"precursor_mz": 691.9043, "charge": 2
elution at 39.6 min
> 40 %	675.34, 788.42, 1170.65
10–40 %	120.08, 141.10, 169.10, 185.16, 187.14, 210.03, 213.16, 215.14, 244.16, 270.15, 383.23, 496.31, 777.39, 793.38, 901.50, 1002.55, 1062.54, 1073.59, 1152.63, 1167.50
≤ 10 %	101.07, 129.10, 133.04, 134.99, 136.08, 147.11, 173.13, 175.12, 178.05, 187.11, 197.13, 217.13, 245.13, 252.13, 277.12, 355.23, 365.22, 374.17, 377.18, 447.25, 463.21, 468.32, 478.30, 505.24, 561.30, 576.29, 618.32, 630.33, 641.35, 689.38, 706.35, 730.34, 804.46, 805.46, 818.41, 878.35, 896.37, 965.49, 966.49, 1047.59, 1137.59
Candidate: VIPATILGIQSDR (prob. 0.99)
Mods: none
Formula: C61H107N17O19
Calculated mass: 1381.7929 Da
Backbone bonds with an ion: 10 of 12
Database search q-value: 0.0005
Observed mass: 1381.794 Da
Interpreted peaks:
* 175.12 = y1
* 377.18 = y3
* 505.24 = y4
* 618.32 = y5
* 675.34 = y6
* 788.42 = y7
* 901.50 = y8
* 1002.55 = y9
* 1073.59 = y10
* 1170.65 = y11
* 213.16 = b2
* 1152.63 = y11-H2O
* 185.16 = a2
* 141.10 = internal-PA-CO
* 169.10 = internal-PA
* 187.14 = internal-TI-CO
* 197.13 = internal-TI-H2O
* 215.14 = internal-TI
* 252.13 = internal-PAT-H2O
* 270.15 = internal-PAT
* 383.23 = internal-IPAT
* 496.31 = internal-PATIL
* 101.07 = imm. Q

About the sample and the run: Protease for the digest: trypsin. Recorded on Q Exactive Plus.